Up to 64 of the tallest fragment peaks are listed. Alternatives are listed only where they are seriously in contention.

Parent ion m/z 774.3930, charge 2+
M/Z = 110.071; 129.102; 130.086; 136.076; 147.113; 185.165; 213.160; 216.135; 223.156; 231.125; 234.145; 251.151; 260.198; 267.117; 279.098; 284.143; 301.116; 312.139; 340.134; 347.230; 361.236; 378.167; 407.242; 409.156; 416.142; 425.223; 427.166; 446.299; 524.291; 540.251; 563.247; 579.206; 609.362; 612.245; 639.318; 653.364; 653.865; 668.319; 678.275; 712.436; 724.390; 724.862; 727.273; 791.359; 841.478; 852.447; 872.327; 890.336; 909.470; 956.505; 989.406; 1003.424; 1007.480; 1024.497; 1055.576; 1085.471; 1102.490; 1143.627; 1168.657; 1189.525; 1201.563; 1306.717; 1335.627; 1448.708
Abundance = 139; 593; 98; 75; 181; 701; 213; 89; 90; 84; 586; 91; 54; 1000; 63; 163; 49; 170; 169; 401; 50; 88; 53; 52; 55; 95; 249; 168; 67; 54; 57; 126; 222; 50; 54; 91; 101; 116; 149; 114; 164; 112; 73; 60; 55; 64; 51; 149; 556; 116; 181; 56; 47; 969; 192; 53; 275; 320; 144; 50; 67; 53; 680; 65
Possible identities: unidentified
Precursor neutral mass: 1546.771 Da

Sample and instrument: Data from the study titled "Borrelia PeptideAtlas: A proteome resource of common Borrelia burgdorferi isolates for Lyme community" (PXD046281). Source organism: Borreliella burgdorferi. The sample: run type: fraction series; strain: B31-5A4; extract: total proteome, high pH reversed-phase fractionation; fraction: fraction 3.